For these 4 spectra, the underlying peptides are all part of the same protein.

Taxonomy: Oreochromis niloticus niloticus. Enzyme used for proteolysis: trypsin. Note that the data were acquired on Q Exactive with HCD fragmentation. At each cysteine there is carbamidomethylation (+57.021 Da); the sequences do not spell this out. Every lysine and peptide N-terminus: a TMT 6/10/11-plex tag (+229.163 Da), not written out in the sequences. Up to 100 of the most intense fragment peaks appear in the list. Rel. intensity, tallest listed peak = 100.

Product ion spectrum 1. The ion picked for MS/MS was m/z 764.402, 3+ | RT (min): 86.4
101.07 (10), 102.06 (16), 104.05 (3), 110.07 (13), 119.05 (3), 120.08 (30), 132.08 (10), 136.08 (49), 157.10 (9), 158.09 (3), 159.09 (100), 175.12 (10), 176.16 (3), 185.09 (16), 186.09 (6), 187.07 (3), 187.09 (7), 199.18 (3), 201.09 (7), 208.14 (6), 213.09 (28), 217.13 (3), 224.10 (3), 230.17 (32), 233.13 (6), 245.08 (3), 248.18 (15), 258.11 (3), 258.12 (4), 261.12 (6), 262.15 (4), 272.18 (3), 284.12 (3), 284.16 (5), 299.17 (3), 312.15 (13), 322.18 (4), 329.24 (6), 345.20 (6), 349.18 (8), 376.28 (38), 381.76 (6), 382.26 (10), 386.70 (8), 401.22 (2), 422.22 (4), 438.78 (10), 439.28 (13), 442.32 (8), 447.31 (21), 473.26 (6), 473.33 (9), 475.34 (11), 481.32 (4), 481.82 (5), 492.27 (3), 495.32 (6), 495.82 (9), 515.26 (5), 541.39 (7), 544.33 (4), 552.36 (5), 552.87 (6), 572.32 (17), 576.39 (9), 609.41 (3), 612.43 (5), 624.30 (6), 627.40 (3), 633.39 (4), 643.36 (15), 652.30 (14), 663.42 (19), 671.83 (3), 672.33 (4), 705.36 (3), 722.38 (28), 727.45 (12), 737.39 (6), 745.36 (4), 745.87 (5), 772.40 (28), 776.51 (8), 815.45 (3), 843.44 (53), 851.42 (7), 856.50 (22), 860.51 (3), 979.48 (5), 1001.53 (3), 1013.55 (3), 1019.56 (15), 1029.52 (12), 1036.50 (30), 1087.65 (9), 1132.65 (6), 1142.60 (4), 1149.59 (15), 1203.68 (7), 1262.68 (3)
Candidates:
#1 DAGVAEAWLLGQEPYLSSR, 0.99
What each peak is:
- 101.07: Imm-Q
- 102.06: Imm-E
- 136.08: Imm-Y
- 158.09: y1-17
- 159.09: Imm-W
- 175.12: y1
- 230.17: cleaved tag
- 262.15: y2
- 299.17: internal LGQ
- 345.20: b1
- 349.18: y3
- 473.26: b3
- 544.33: a4
- 572.32: b4
- 643.36: b5
- 705.36: y6-17
- 722.38: y6
- 772.40: b6
- 815.45: a7
- 843.44: b7
- 851.42: y7
- 979.48: y8
- 1001.53: a8
- 1029.52: b8
- 1036.50: y9
- 1142.60: b9
- 1149.59: y10
- 1262.68: y11

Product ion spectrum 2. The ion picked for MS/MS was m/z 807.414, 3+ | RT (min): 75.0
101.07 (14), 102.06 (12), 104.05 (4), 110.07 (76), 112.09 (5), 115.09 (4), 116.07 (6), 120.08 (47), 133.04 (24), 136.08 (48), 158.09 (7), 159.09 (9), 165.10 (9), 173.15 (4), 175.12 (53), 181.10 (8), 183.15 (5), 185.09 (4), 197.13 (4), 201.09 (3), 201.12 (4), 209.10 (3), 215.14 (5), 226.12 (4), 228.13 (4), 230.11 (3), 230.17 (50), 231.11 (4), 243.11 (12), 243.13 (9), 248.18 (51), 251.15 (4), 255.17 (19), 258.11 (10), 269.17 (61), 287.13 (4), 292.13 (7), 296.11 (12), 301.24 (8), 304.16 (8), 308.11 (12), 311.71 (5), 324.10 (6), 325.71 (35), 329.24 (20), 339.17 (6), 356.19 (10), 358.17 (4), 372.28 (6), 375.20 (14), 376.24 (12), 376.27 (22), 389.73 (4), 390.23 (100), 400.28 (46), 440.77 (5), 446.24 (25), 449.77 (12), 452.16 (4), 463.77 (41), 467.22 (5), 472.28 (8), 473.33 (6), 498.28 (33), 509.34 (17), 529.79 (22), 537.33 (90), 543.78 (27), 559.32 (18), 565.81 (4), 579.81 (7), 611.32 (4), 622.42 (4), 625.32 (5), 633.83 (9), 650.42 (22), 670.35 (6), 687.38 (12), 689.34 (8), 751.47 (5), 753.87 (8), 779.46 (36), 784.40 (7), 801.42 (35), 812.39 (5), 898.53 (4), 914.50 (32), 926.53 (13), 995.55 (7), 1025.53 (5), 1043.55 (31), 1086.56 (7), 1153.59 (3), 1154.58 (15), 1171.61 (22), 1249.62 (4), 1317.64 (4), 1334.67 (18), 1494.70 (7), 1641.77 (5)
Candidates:
#1 VAHLEFCYQELNQLAAER, 0.99
What each peak is:
- 101.07: Imm-Q
- 102.06: Imm-E
- 110.07: Imm-H
- 112.09: Imm-R-17
- 120.08: Imm-F
- 133.04: Imm-C(cam)
- 136.08: Imm-Y
- 158.09: y1-17
- 175.12: y1
- 201.09: internal AE
- 209.10: internal AH
- 215.14: internal LE-28
- 228.13: internal LN
- 230.11: internal QE-28
- 230.17: cleaved tag
- 243.11: internal NQ
- 243.13: internal LE
- 251.15: internal HL
- 258.11: internal QE
- 269.17: b3(2+)
- 287.13: y2-17
- 292.13: internal YQ
- 296.11: internal CY-28
- 301.24: a1
- 304.16: y2
- 308.11: internal FC
- 324.10: internal CY
- 325.71: b4(2+)
- 329.24: b1
- 356.19: internal LNQ
- 358.17: y3-17
- 372.28: a2
- 375.20: y3
- 390.23: b5(2+)
- 400.28: b2
- 446.24: y4
- 452.16: internal CYQ
- 463.77: b6(2+)
- 509.34: a3
- 537.33: b3
- 543.78: b7(2+)
- 559.32: y5
- 622.42: a4
- 625.32: b8(2+)
- 650.42: b4
- 670.35: y6-17
- 687.38: y6
- 689.34: b9(2+)
- 751.47: a5
- 753.87: b10(2+)
- 779.46: b5
- 784.40: y7-17
- 801.42: y7
- 898.53: a6
- 914.50: y8
- 926.53: b6
- 1025.53: y9-18
- 1043.55: y9
- 1086.56: b7
- 1153.59: y10-18
- 1154.58: y10-17
- 1171.61: y10
- 1249.62: b8
- 1317.64: y11-17
- 1334.67: y11
- 1494.70: y12
- 1641.77: y13

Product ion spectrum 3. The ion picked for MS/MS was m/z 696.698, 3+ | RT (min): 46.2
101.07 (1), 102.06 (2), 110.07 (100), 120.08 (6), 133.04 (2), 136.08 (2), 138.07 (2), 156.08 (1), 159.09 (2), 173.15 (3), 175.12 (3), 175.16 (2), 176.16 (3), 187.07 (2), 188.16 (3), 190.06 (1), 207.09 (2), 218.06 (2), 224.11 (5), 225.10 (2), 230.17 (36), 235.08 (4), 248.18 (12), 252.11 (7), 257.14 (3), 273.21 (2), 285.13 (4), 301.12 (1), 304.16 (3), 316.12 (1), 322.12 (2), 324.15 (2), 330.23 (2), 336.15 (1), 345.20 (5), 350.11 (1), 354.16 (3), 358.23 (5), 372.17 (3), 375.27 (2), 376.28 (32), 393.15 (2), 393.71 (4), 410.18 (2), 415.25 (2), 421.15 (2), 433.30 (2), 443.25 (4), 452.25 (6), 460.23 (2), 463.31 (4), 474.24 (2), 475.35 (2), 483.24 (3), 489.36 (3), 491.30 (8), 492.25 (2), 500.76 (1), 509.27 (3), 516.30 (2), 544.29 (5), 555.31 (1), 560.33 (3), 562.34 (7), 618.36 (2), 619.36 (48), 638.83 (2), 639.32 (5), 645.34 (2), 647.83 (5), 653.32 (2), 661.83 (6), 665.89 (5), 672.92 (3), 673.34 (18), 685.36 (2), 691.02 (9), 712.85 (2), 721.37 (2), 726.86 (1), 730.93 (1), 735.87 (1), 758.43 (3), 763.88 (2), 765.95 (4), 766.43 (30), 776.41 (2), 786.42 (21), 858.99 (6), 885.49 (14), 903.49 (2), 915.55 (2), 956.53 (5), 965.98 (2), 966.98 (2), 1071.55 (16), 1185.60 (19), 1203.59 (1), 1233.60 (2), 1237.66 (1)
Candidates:
#1 QGEELVADNHFGADK, 0.99
What each peak is:
- 101.07: Imm-Q
- 102.06: Imm-E
- 110.07: Imm-H
- 120.08: Imm-F
- 187.07: internal GE
- 224.11: internal NH-28
- 230.17: cleaved tag
- 252.11: internal NH
- 257.14: internal HF-28
- 285.13: internal HF
- 301.12: internal ADN
- 316.12: internal GEE
- 330.23: a1
- 358.23: b1
- 376.28: y1
- 415.25: b2
- 443.25: y6-18(2+)
- 452.25: y6(2+)
- 491.30: y2
- 500.76: y7-17(2+)
- 509.27: y7(2+)
- 516.30: a3
- 544.29: b3
- 562.34: y3
- 619.36: y4
- 645.34: a4
- 653.32: b10-17(2+)
- 661.83: b10(2+)
- 673.34: b4
- 691.02: parent-17(3+)
- 726.86: b11-17(2+)
- 758.43: a5
- 763.88: b12(2+)
- 766.43: y5
- 786.42: b5
- 885.49: b6
- 903.49: y6
- 956.53: b7
- 1071.55: b8
- 1185.60: b9
- 1203.59: y9

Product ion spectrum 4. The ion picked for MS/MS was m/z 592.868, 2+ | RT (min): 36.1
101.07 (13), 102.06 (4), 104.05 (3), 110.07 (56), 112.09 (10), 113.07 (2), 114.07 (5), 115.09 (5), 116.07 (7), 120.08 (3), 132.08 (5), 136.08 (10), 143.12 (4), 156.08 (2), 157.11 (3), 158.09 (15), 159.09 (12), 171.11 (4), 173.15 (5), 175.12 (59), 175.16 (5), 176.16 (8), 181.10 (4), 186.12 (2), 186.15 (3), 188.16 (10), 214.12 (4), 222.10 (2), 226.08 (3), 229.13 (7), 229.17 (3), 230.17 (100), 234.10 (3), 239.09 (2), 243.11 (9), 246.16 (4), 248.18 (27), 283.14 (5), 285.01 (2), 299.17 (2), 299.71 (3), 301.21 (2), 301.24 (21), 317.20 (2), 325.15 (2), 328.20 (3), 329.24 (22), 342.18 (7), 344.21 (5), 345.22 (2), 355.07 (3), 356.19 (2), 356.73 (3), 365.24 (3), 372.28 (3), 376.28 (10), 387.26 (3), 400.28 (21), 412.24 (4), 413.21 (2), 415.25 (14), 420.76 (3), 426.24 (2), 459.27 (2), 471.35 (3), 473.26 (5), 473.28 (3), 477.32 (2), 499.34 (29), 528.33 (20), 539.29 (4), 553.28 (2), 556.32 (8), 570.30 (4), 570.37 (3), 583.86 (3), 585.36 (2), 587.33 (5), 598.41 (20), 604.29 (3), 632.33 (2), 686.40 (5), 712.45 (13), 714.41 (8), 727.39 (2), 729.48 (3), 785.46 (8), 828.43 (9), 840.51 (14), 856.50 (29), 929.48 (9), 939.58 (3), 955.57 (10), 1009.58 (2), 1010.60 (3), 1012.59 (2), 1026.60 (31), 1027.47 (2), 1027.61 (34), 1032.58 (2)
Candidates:
#1 VAVVNQVAR, 0.99
What each peak is:
- 101.07: Imm-Q
- 112.09: Imm-R-17
- 157.11: y1-18
- 158.09: y1-17
- 175.12: y1
- 229.13: y2-17
- 230.17: cleaved tag
- 246.16: y2
- 299.17: internal QVA
- 301.24: a1
- 328.20: y3-17
- 329.24: b1
- 342.18: internal VNQ
- 345.22: y3
- 372.28: a2
- 400.28: b2
- 413.21: internal NQVA
- 471.35: a3
- 473.28: y4
- 499.34: b3
- 570.30: y5-17
- 587.33: y5
- 598.41: b4
- 712.45: b5
- 785.46: y7
- 840.51: b6
- 856.50: y8
- 939.58: b7

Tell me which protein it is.
Spectrin beta chain (SPTBN1, I3KE46).